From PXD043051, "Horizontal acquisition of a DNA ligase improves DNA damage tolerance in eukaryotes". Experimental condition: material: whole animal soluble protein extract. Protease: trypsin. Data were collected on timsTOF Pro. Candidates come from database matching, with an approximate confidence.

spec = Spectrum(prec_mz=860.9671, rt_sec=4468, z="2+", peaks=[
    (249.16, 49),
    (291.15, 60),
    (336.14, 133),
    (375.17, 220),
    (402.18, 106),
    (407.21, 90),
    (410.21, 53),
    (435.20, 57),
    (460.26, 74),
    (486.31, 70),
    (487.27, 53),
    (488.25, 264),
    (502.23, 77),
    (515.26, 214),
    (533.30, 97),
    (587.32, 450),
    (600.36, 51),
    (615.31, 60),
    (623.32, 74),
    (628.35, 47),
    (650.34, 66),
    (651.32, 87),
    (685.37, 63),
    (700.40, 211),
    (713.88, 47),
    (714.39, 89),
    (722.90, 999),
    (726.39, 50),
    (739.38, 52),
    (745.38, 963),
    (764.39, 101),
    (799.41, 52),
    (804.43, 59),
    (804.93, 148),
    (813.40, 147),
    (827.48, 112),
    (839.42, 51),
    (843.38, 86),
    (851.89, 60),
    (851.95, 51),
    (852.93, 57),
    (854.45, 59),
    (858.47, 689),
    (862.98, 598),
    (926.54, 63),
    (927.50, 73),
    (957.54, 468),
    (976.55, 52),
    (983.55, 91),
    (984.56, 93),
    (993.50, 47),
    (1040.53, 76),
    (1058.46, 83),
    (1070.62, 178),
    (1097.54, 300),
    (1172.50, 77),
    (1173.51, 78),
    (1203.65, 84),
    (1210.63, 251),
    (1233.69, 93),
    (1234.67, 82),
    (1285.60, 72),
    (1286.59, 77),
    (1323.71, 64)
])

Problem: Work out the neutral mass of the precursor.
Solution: 1719.920 Da, obtained as 2 × (m/z − 1.00728).

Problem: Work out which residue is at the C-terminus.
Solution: R, arginine.

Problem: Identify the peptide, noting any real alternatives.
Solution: LYPNYLVLPDGSTIR
Estimated confidence: 99%

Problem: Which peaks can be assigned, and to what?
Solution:
- 533.30: y5
- 745.38: y7 +PD
- 858.47: y8 +L
- 957.54: y9 +V
- 1070.62: y10 +L
- 1233.69: y11 +Y
- 722.90: y13(2+) +PN
- 804.43: y14(2+) +Y
- 488.25: b4
- 651.32: b5 +Y
- 764.39: b6 +L
- 976.55: b8 +VL
- 713.88: y13-H2O(2+)
- 714.39: y13-NH3(2+)
- 249.16: a2
- 460.26: a4
- 623.32: a5
- 851.95: prec-H2O(2+)
- 375.17: int(YPN)
- 587.32: int(PNYLV)
- 700.40: int(PNYLVL)

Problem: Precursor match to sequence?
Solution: Theoretical m/z = 860.9671, thus error = 0.0 ppm.

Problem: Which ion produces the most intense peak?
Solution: m/z: 722.90 | Ion: y13(2+) | Description: the last 13 residues (PNYLVLPDGSTIR), charge 2+

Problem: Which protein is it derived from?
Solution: 39S ribosomal protein L55, mitochondrial (EDS130_LOCUS5757, A0A814SQB0, Adineta ricciae), residues 33 to 47; the same sequence is also encoded elsewhere (other genes: 2).

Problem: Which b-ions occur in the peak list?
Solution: b4, b5, b6 and b8.